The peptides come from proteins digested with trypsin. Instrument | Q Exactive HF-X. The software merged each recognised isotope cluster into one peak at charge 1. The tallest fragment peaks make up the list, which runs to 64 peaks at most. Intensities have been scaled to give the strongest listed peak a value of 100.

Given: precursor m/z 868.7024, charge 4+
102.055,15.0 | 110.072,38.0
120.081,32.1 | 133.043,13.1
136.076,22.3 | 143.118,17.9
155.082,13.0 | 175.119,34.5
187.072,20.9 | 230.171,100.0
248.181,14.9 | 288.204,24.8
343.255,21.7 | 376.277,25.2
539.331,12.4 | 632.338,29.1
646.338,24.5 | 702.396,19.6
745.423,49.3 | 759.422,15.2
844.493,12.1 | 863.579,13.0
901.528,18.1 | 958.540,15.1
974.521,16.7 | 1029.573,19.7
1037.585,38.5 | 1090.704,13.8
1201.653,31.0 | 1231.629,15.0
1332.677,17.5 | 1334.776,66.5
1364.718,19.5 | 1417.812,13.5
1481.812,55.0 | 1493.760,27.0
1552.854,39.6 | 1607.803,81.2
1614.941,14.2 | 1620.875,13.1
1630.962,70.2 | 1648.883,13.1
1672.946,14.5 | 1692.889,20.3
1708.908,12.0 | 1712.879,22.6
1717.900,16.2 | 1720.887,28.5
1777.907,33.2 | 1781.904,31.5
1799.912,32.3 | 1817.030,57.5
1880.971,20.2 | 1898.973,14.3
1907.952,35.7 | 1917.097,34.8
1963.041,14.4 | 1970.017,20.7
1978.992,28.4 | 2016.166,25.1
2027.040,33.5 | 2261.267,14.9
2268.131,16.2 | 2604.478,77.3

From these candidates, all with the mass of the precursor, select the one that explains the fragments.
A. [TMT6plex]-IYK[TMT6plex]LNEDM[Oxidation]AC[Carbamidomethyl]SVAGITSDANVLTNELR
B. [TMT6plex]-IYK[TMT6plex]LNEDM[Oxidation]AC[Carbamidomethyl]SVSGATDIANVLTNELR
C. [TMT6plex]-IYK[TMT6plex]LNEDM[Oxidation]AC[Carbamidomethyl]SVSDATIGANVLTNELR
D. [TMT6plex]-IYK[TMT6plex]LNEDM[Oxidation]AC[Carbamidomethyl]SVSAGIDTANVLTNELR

Candidate A: [TMT6plex]-IYK[TMT6plex]LNEDM[Oxidation]AC[Carbamidomethyl]SVAGITSDANVLTNELR.

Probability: 0.99
Fragment assignments: 175.119 [y1]; 288.204 [y2]; 632.338 [y5]; 745.423 [y6]; 844.493 [y7]; 958.540 [y8]; 1029.573 [y9]; 1231.629 [y11]; 1332.677 [y12]; 343.255 [b1]; 863.579 [b3]; 1090.704 [b5]; 1334.776 [b7]; 1481.812 [b8]; 1552.854 [b9]; 1712.879 [b10]; 1799.912 [b11]; 1898.973 [b12]; 1970.017 [b13]; 2027.040 [b14]; 1417.812 [b8-CH4SO]; 1648.883 [b10-CH4SO]; 1781.904 [b11-H2O]; 1880.971 [b12-H2O]; 1963.041 [b14-CH4SO]; 102.055 [E immonium]; 133.043 [C(cam) immonium]; 136.076 [Y immonium]; 230.171 [whole tag]